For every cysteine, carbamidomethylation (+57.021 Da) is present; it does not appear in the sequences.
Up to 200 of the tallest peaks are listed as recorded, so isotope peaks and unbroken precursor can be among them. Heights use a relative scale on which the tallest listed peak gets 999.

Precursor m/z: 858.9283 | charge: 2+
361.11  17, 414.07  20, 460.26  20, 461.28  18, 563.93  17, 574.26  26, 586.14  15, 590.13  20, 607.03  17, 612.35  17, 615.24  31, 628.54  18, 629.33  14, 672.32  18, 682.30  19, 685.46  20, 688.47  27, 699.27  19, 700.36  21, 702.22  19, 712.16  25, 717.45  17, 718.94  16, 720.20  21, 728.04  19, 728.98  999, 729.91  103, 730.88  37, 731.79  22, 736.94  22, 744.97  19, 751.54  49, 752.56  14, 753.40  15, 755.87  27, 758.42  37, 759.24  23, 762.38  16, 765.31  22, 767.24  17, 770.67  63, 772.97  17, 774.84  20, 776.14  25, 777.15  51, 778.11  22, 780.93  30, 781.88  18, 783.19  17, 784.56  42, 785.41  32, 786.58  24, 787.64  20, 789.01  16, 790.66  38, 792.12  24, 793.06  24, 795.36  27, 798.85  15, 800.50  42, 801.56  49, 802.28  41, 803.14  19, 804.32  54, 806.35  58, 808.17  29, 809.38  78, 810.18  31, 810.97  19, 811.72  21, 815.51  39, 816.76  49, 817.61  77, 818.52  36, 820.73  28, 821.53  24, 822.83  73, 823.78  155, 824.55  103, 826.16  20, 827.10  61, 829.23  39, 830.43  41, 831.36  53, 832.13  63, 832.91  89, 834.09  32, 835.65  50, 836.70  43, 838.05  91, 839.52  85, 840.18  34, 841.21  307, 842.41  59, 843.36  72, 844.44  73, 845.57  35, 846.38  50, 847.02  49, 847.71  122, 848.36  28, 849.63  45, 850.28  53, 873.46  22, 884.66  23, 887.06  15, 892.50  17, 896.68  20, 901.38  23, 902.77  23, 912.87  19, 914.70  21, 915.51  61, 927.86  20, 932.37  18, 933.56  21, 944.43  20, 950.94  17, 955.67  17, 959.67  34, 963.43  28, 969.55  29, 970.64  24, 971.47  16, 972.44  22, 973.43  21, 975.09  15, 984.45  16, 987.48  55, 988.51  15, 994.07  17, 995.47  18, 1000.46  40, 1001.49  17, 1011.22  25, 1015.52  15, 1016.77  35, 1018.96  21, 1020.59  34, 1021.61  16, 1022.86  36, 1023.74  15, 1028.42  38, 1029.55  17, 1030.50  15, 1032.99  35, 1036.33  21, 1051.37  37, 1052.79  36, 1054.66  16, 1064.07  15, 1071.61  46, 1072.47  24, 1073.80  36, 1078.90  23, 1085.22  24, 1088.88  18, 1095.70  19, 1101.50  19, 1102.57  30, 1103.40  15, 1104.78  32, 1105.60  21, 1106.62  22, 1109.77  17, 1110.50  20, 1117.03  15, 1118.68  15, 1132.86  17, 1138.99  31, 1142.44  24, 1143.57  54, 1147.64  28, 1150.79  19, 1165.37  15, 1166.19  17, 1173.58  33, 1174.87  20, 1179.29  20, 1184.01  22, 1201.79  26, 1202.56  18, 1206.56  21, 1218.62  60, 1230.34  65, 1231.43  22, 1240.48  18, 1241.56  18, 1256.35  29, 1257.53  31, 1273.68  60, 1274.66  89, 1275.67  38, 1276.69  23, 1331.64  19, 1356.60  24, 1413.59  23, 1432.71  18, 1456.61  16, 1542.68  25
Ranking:
1. FLPEGWNDNAIVWR [0.99]
Mods: none | Theoretical neutral mass: 1715.8420 Da | Error: +0.0 ppm | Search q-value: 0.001 | Neutral mass: 1715.842 Da | Order not shown by the fragments: F1-L2, P3-W6, N7-D8, N9-I11
Peaks accounted for:
712.16,b6-H2O+
728.98,y12++
758.42,y6+
759.24,y6+ M+1
987.48,y8+
988.51,y8+ M+1
1257.53,b11+
1356.60,b12+
1542.68,b13+

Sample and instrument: The protease used was trypsin. Peptides were fragmented with CID. Fragment masses are of low resolution, good to about 0.5 m/z.